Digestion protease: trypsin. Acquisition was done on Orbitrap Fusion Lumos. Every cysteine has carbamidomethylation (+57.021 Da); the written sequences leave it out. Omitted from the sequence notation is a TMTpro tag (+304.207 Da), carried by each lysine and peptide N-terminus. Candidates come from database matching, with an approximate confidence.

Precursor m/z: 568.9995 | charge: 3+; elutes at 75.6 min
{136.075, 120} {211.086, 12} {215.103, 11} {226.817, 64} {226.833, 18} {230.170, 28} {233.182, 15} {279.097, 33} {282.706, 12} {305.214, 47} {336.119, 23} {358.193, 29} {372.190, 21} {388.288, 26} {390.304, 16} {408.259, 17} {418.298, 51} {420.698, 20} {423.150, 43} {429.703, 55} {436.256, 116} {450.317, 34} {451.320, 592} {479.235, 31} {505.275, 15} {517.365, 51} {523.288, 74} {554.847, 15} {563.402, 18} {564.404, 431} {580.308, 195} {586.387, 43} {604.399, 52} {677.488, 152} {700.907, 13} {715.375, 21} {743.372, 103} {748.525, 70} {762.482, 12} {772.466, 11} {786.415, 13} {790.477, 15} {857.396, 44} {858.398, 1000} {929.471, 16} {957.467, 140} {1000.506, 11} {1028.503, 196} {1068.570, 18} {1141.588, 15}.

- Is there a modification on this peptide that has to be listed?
  No modifications to list.

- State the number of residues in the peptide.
  It has 10 residues.

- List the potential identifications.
  - MSGYDVALIK - 0.99

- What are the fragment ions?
  451.320 y1, 564.404 y2, 282.706 y2^2+, 677.488 y3, 748.525 y4, 436.256 b1, 523.288 b2, 580.308 b3, 743.372 b4, 858.398 b5, 957.467 b6, 1028.503 b7, 1141.588 b8, 505.275 b2-18, 408.259 a1, 715.375 a4, 929.471 a6, 1000.506 a7, 215.103 DV internal, 279.097 YD internal, 336.119 GYD internal, 423.150 SGYD internal, 136.075 imm Y, 305.214 intact tag

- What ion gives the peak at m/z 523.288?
  Peak at m/z 523.288, assigned b2: the first 2 residues (MS), charge 1+.

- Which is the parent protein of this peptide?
  imidazole glycerol-phosphate synthase (hisF, Q6MME3), residues 181 to 190.

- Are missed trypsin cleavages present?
  Zero.

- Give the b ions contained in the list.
  b1, b2, b3, b4, b5, b6, b7 and b8.